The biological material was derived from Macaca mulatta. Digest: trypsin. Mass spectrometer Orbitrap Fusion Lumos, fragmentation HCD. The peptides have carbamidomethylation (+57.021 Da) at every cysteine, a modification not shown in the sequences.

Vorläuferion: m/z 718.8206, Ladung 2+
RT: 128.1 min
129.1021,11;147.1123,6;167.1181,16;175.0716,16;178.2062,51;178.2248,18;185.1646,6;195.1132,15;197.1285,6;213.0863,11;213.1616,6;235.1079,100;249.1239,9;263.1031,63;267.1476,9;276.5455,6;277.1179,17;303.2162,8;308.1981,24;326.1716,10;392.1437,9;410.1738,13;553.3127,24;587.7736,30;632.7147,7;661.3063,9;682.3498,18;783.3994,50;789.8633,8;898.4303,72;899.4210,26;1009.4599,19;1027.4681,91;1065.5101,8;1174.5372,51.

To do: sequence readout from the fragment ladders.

The neutral mass is 1435.627 Da for the 2+ precursor at m/z 718.8206.

y series read C-terminus first; origin at water plus a proton (19.018):
y1 147.1123: +128.0945 = K
y2 303.2162: +156.1039 = R
y4 553.3127: +250.0965 = perhaps S + Y (order unknown)
y5 682.3498: +129.0371 = E
y6 783.3994: +101.0496 = T
y7 898.4303: +115.0309 = D
y8 1027.4681: +129.0378 = E
y9 1174.5372: +147.0691 = F
Remaining mass between the last y ion and MH+: 262.10 = perhaps D + F, or M + M (order unknown)

b ions, from the N-terminus, starting at a proton (1.007):
b2 263.1031: +262.0958 = perhaps D + F, or M + M (order unknown)
b3 410.1738: +147.0707 = F

Partial sequence: <262.0958>FEDTE<250.0965>RK.

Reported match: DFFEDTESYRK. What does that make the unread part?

262.0958 Da is DF, whose residues add up to 262.095.
250.0965 Da is SY, whose residues add up to 250.095.
Total: 1435.626 Da calculated, 1435.627 Da from the precursor.

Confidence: confident, 99%
Annotated peaks: 129.1021 = y1-H2O; 147.1123 = y1; 235.1079 = a2; 249.1239 = int. FE-CO; 263.1031 = b2; 277.1179 = int. FE; 303.2162 = y2; 392.1437 = int. FED; 410.1738 = b3; 553.3127 = y4; 587.7736 = y9++; 661.3063 = y10++; 682.3498 = y5; 783.3994 = y6; 898.4303 = y7; 1009.4599 = y8-H2O; 1027.4681 = y8; 1174.5372 = y9